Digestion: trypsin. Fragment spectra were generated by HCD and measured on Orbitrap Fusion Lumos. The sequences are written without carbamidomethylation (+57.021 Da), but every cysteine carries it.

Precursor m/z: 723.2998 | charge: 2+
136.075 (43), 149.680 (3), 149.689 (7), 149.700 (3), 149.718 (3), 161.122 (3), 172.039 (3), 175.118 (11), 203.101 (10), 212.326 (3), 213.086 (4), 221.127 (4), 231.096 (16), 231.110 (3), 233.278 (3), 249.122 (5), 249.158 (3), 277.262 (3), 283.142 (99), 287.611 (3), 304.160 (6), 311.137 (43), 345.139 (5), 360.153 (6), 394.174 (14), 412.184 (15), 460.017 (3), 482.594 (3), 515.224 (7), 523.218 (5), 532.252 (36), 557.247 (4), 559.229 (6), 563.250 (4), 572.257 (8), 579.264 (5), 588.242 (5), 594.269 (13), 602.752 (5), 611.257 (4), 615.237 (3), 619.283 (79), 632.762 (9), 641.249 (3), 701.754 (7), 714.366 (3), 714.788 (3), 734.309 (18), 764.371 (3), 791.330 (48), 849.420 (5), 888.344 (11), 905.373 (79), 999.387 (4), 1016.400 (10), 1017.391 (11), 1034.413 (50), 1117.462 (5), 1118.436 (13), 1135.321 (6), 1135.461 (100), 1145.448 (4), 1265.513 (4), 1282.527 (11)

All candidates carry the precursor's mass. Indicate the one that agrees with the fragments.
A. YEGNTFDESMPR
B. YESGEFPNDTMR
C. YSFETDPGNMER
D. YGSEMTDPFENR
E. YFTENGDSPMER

E (YFTENGDSPMER). Looking at matched b and y ions, we get 4 for A, 2 for B, 3 for C, 2 for D and 12 for E.

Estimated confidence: almost certain, 99%
Annotated peaks:
| m/z | ion |
|---|---|
| 175.118 | y1+ |
| 304.160 | y2+ |
| 532.252 | y4+ |
| 619.283 | y5+ |
| 734.309 | y6+ |
| 791.330 | y7+ |
| 905.373 | y8+ |
| 1034.413 | y9+ |
| 1135.461 | y10+ |
| 1282.527 | y11+ |
| 311.137 | b2+ |
| 412.184 | b3+ |
| 515.224 | y4-NH3+ |
| 888.344 | y8-NH3+ |
| 1016.400 | y9-H2O+ |
| 1017.391 | y9-NH3+ |
| 1118.436 | y10-NH3+ |
| 559.229 | y10-H2O++ |
| 1265.513 | y11-NH3+ |
| 632.762 | y11-H2O++ |
| 394.174 | b3-H2O+ |
| 523.218 | b4-H2O+ |
| 283.142 | a2+ |
| 714.788 | prec-NH3++ |
| 203.101 | int. TE-CO |
| 213.086 | int. TE-H2O |
| 221.127 | int. FT-CO |
| 231.096 | int. TE |
| 231.110 | int. FT-H2O |
| 249.122 | int. FT |
| 345.139 | int. TEN |
| 136.075 | Imm-Y |